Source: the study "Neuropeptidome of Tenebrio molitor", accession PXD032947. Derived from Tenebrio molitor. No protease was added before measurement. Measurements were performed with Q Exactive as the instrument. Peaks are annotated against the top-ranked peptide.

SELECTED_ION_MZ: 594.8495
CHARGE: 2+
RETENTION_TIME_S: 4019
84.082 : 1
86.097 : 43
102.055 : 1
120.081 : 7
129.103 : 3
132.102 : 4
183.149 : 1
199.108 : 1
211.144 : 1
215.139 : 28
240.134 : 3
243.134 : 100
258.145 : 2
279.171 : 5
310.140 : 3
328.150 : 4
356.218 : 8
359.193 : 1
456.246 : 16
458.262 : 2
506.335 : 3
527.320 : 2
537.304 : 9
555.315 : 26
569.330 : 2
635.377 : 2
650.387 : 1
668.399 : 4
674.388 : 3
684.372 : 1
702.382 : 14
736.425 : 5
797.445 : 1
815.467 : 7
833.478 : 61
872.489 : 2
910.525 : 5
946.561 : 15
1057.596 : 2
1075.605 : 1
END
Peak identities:
132.102 → y1
279.171 → y2
506.335 → y4
635.377 → y5
736.425 → y6
833.478 → y7
946.561 → y8
1075.605 → y9
243.134 → b2
356.218 → b3
910.525 → b8
1057.596 → b9
815.467 → y7-H2O
215.139 → a2
183.149 → int IP-CO
199.108 → int PT
211.144 → int IP
240.134 → int EK-H2O
258.145 → int EK
310.140 → int PTE-H2O
328.150 → int PTE
359.193 → int TEK
456.246 → int PTEK
458.262 → int TEKV
555.315 → int PTEKV
702.382 → int PTEKVF
84.082 → imm. K-NH3
86.097 → imm. L/I
102.055 → imm. E
120.081 → imm. F
Candidate: IEIPTEKVFL (prob. 99%)
Modifications: none | Elemental formula: C57H93N11O16 | Calculated mass: 1187.6802 Da | Mass error: +3.6 ppm | Explained intensity: 93% | Backbone bonds with an ion: 8 of 9 | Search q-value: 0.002 | Protein: Pyruvate kinase (GEV33_008774, A0A8J6HG43) | Location: 486-495